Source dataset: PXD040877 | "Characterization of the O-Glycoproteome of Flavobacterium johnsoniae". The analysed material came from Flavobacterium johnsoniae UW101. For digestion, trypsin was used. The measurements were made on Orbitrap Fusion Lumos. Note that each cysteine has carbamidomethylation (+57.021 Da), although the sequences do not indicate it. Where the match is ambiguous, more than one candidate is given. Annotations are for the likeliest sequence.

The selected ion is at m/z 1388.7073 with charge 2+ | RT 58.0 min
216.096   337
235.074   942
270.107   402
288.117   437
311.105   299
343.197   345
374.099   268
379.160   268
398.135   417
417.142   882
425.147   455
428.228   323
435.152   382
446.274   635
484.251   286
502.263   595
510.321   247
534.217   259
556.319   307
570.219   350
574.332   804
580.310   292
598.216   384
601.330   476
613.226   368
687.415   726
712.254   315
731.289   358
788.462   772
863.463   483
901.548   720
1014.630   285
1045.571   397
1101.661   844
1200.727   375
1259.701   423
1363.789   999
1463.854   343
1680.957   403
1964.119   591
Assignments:
- y3 +WIK, 446.274
- y4 +Q, 574.332
- y5 +L, 687.415
- y6 +T, 788.462
- y7 +L, 901.548
- y8 +L, 1014.630
- y9 +S, 1101.661
- y10 +V, 1200.727
- y11 +Y, 1363.789
- y14 +FAV, 1680.957
- y17 +PSV, 1964.119
- b3 +AES, 288.117
- b4 +M[+15.9949], 435.152
- b5 +Y, 598.216
- b6 +N, 712.254
- y4-18, 556.319
- b3-18, 270.107
- b4-18, 417.142
- b5-64, 534.217
- a5, 570.219
- internal NT, 216.096
- internal SM[+15.9949], 235.074
- internal M[+15.9949]Y, 311.105
- internal TLQ, 343.197
- internal YNT, 379.160
- internal SM[+15.9949]Y, 398.135
- internal M[+15.9949]YN, 425.147
- internal LQW, 428.228
- internal PSVFA, 502.263
- internal PSVFAV, 601.330
Best hit: AESM[+15.9949]YNTPSVFAVYVSLLTLQWIK [confident, 99%]
Modified residues: oxidation on M4; Theoretical neutral mass: 2775.4193 Da; Explained intensity: 82%; Backbone bonds with an ion: 15 of 23; Order taken from the database: A1-S3, P8-V10, F11-V13, W22-K24